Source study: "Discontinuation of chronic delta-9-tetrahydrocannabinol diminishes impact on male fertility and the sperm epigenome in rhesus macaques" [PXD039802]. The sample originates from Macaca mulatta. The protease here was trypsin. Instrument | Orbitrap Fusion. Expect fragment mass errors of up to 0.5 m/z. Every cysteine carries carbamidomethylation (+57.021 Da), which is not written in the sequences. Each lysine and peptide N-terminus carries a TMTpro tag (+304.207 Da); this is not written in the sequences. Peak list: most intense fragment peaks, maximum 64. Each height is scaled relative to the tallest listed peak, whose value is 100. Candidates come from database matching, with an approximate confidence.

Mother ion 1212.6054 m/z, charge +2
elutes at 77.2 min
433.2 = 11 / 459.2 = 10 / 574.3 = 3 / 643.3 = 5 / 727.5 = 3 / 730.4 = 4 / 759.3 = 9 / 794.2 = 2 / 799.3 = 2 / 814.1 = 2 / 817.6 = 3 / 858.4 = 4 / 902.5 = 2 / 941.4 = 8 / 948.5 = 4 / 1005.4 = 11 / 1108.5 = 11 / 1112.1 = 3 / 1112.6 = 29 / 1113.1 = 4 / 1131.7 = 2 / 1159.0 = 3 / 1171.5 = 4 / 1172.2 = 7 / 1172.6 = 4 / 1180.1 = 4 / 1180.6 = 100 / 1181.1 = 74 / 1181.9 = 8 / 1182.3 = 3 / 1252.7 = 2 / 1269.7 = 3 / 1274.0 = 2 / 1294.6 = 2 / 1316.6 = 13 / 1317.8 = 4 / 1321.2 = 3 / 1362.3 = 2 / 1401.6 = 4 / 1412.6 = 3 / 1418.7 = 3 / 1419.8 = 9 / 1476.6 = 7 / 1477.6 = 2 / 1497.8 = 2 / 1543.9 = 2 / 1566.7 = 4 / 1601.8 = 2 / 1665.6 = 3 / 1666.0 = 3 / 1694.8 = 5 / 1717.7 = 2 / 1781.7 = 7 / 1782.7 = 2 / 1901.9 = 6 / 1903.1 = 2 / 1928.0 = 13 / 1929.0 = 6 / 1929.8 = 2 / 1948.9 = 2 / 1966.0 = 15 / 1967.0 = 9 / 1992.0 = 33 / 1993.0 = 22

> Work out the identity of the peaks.
459.2 -> y4, 574.3 -> y5 +D, 759.3 -> y7 +GQ, 858.4 -> y8 +V, 1005.4 -> y9 +M(ox), 1316.6 -> y12 +PTI, 1476.6 -> y13 +C, 1781.7 -> y16 +SSM, 1992.0 -> y18 +PL, 433.2 -> b1 +Q, 643.3 -> b3 +PL, 730.4 -> b4 +S, 948.5 -> b6 +SM, 1108.5 -> b7 +C, 1419.8 -> b10 +PTI, 1566.7 -> b11 +M(ox), 1966.0 -> b15, 799.3 -> b5-H2O, 1401.6 -> b10-H2O, 1948.9 -> b15-NH3, 1317.8 -> y12 13C, 1477.6 -> y13 13C, 1782.7 -> y16 13C, 1967.0 -> b15 13C, 1993.0 -> y18 13C

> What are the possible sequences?
QPLSSMCPTIM(ox)VGQDGQVR 0.99

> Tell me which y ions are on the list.
y4, y5, y7, y8, y9, y12, y13, y16 and y18.

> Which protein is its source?
Glutathione hydrolase (GGT1, F7HKK7), residues 448 to 466 (not unique: other genes encoding it, 2).